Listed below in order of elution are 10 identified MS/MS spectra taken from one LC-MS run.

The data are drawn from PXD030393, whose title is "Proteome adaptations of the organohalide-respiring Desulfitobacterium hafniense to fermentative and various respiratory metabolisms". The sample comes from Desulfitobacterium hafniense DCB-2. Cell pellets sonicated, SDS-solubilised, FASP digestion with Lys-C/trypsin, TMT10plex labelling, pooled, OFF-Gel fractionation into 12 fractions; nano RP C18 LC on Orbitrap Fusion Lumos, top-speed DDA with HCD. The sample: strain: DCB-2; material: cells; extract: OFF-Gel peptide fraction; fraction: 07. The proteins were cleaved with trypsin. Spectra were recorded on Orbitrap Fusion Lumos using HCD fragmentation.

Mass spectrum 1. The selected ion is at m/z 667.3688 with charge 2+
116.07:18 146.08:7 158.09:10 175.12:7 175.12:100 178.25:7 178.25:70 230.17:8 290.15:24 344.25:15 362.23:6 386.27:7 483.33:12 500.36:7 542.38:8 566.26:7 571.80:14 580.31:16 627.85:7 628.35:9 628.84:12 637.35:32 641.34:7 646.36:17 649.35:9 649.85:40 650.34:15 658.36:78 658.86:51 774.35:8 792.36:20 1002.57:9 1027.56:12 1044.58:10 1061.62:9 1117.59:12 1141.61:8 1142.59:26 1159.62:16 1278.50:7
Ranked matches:
#1 (+229.16)-RRPEFEDR (fairly confident, 95%)
Marked peaks: 175.12 -> y1, 290.15 -> y2, 566.26 -> y4, 792.36 -> y6, 386.27 -> b1, 542.38 -> b2, 1044.58 -> b6, 1159.62 -> b7, 580.31 -> b7^2, 158.09 -> y1-17, 774.35 -> y6-18, 1027.56 -> b6-17, 1141.61 -> b7-18, 1142.59 -> b7-17, 571.80 -> b7-17^2, 658.36 -> precursor-18^2, 658.86 -> precursor-17^2, 230.17 -> intact tag

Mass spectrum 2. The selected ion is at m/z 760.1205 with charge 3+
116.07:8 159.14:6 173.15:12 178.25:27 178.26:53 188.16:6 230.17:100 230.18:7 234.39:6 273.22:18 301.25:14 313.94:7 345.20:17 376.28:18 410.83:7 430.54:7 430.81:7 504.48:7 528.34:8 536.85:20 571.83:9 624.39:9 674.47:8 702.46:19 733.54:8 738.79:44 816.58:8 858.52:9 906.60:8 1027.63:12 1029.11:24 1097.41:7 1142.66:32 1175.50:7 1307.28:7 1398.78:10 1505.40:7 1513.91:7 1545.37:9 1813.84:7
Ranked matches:
#1 (+229.16)-DK(+229.16)PVEDQQM(+15.99)K(+229.16)K(+229.16) (confident, 99%)
Marked peaks: 376.28 -> y1, 733.54 -> y2, 345.20 -> b1, 702.46 -> b2, 1027.63 -> b5, 1142.66 -> b6, 571.83 -> b6^2, 1398.78 -> b8, 816.58 -> y3-64, 674.47 -> a2, 738.79 -> precursor-64^3, 230.17 -> intact tag

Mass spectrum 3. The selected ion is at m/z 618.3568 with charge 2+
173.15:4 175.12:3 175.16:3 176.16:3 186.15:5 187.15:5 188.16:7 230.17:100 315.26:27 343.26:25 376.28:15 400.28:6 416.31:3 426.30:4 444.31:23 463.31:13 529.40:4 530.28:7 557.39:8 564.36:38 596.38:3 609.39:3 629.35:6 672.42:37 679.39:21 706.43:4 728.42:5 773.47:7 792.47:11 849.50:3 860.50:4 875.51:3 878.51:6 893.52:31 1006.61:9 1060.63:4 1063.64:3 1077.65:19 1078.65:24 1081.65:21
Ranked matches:
#1 (+229.16)-NADVVVFSR (fairly confident, 90%)
Marked peaks: 175.12 -> y1, 706.43 -> y6, 530.28 -> b3, 629.35 -> b4, 728.42 -> b5, 230.17 -> intact tag
Probable second peptide in the scan: (+229.16)-ITIDTSK(+229.16), 2+, precursor 618.39. Ions: 376.28 -> y1, 444.31 -> b2, 463.31 -> y2, 557.39 -> b3, 564.36 -> y3, 672.42 -> b4, 679.39 -> y4, 773.47 -> b5, 792.47 -> y5, 860.50 -> b6, 893.52 -> y6

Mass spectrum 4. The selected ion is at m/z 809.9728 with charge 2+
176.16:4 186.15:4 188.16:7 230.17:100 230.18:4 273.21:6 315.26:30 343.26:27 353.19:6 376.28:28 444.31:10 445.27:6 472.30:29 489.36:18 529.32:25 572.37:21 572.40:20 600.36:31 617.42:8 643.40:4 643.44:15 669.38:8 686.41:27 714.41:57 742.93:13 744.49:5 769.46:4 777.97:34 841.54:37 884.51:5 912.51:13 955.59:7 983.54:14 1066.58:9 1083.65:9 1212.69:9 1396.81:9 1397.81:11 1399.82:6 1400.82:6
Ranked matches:
#1 (+229.16)-IEGANPTAM(+15.99)LK(+229.16) (confident, 99%)
Marked peaks: 376.28 -> y1, 489.36 -> y2, 343.26 -> b1, 472.30 -> b2, 529.32 -> b3, 600.36 -> b4, 714.41 -> b5, 912.51 -> b7, 983.54 -> b8, 572.40 -> y3-64, 643.44 -> y4-64, 744.49 -> y5-64, 841.54 -> y6-64, 955.59 -> y7-64, 1083.65 -> y9-64, 1212.69 -> y10-64, 1066.58 -> b9-64, 315.26 -> a1, 444.31 -> a2, 572.37 -> a4, 686.41 -> a5, 884.51 -> a7, 777.97 -> precursor-64^2, 230.17 -> intact tag

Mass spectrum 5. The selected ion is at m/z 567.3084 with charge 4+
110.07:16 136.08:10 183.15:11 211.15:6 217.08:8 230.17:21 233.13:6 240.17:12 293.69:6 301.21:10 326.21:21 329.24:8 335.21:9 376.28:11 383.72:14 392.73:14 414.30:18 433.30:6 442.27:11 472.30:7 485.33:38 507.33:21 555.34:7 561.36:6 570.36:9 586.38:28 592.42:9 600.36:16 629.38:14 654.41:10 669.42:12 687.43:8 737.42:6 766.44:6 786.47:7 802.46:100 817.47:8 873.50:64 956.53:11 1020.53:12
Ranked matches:
#1 (+229.16)-EIQHPYFGEGLHGVIQGR (fairly confident, 90%)
Marked peaks: 629.38 -> y6, 766.44 -> y7, 383.72 -> y7^2, 472.30 -> b2, 600.36 -> b3, 737.42 -> b4, 110.07 -> H immonium, 136.08 -> Y immonium, 230.17 -> intact tag

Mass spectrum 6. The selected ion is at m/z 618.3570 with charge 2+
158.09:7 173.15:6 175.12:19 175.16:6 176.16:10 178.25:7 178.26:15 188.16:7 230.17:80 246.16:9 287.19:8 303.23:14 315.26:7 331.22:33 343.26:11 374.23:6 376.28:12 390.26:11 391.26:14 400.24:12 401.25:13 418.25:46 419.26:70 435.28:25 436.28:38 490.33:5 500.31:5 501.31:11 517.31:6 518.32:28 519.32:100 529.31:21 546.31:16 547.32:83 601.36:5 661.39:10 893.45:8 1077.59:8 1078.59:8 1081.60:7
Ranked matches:
#1 (+229.16)-IFGNLSEAR (fairly confident, 90%)
Marked peaks: 175.12 -> y1, 246.16 -> y2, 893.45 -> y8, 343.26 -> b1, 490.33 -> b2, 661.39 -> b4, 158.09 -> y1-17, 315.26 -> a1, 230.17 -> intact tag

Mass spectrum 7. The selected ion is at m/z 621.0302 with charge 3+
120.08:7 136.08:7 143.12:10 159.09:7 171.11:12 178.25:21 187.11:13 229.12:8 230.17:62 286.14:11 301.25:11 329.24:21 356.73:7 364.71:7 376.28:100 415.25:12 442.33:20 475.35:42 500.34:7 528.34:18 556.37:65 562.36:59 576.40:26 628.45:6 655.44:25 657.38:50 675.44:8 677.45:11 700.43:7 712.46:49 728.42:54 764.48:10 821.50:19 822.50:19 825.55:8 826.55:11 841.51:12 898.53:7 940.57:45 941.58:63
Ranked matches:
#1 (+229.16)-ANLEALGSSNIWK(+229.16) (confident, 99%)
Marked peaks: 376.28 -> y1, 562.36 -> y2, 675.44 -> y3, 415.25 -> b2, 528.34 -> b3, 657.38 -> b4, 728.42 -> b5, 841.51 -> b6, 898.53 -> b7, 500.34 -> a3, 700.43 -> a5, 159.09 -> W immonium, 230.17 -> intact tag
Probable second peptide in the scan: (+229.16)-VLNVGLDVGSTTVK(+229.16), 3+, precursor 620.72. Ions: 442.33 -> b2, 475.35 -> y2, 556.37 -> b3, 576.40 -> y3, 655.44 -> b4, 677.45 -> y4, 712.46 -> b5, 764.48 -> y5, 821.50 -> y6, 825.55 -> b6, 940.57 -> b7

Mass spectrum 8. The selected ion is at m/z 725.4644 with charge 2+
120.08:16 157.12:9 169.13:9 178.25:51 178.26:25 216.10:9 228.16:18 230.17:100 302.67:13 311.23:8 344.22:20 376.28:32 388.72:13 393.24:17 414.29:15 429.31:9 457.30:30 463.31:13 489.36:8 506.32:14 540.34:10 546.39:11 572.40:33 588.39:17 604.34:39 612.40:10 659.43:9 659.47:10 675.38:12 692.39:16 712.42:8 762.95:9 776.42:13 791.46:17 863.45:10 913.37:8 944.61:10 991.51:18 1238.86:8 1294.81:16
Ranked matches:
#1 (+229.16)-YLEGVLGLK(+229.16) (confident, 99%)
Marked peaks: 376.28 -> y1, 489.36 -> y2, 546.39 -> y3, 659.47 -> y4, 944.61 -> y7, 393.24 -> b1, 506.32 -> b2, 692.39 -> b4, 791.46 -> b5, 230.17 -> intact tag

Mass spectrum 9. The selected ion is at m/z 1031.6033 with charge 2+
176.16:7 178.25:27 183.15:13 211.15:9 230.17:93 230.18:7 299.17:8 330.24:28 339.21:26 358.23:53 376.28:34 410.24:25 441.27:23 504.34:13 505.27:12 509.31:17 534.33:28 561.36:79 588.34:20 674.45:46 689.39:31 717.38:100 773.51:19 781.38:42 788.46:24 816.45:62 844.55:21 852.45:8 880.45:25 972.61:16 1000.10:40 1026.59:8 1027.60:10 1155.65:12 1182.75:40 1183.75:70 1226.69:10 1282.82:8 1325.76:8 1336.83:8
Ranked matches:
#1 (+229.16)-QM(+15.99)FEVPIQAVIGQK(+229.16) (confident, 99%)
Marked peaks: 376.28 -> y1, 504.34 -> y2, 561.36 -> y3, 674.45 -> y4, 773.51 -> y5, 844.55 -> y6, 972.61 -> y7, 1182.75 -> y9, 358.23 -> b1, 505.27 -> b2, 781.38 -> b4, 880.45 -> b5, 441.27 -> b2-64, 588.34 -> b3-64, 717.38 -> b4-64, 816.45 -> b5-64, 1026.59 -> b7-64, 330.24 -> a1, 852.45 -> a5, 299.17 -> QAV internal, 339.21 -> PIQ internal, 410.24 -> PIQA internal, 509.31 -> PIQAV internal, 230.17 -> intact tag, 1027.60 -> b7-64 iso1

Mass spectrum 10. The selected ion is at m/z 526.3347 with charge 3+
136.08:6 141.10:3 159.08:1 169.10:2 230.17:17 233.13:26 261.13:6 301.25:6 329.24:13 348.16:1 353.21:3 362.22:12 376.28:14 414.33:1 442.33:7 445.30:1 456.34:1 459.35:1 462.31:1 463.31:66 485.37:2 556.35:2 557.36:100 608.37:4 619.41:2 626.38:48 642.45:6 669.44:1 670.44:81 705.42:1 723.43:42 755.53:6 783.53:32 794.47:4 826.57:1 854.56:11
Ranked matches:
#1 (+229.16)-VIDLLAPYSK(+229.16) (confident, 99%)
Marked peaks: 376.28 -> y1, 463.31 -> y2, 626.38 -> y3, 723.43 -> y4, 362.22 -> y4^2, 794.47 -> y5, 329.24 -> b1, 442.33 -> b2, 557.36 -> b3, 670.44 -> b4, 783.53 -> b5, 854.56 -> b6, 445.30 -> y2-18, 608.37 -> y3-18, 705.42 -> y4-18, 353.21 -> y4-18^2, 301.25 -> a1, 414.33 -> a2, 642.45 -> a4, 755.53 -> a5, 826.57 -> a6, 141.10 -> AP-28 internal, 169.10 -> AP internal, 233.13 -> PY-28 internal, 261.13 -> PY internal, 348.16 -> PYS internal, 136.08 -> Y immonium, 230.17 -> intact tag